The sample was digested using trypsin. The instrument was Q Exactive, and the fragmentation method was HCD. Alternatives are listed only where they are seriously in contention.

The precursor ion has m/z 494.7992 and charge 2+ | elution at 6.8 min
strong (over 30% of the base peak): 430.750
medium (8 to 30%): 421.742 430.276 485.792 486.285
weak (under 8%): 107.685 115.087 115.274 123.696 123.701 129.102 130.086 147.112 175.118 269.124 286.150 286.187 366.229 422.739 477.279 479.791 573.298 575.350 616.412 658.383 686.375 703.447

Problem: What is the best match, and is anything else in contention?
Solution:
#1 ERSSLLRK	0.99

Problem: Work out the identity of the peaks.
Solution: [(129.102, "y(1)-H2O"), (130.086, "y(1)-NH3"), (147.112, "y(1)"), (269.124, "b(2)-NH3"), (286.150, "b(2)"), (286.187, "y(2)-NH3"), (421.742, "b(7)^2"), (430.276, "y(7)^2"), (485.792, "precursor-H2O^2"), (486.285, "precursor-NH3^2"), (573.298, "b(5)"), (616.412, "y(5)"), (658.383, "a(6)"), (686.375, "b(6)"), (703.447, "y(6)")]

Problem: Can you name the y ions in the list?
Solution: y1, y5, y6 and y7.

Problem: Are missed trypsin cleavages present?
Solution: 2, after R2 and R7.

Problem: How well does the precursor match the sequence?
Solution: Calculated m/z 494.7985 implies an error of +1.3 ppm.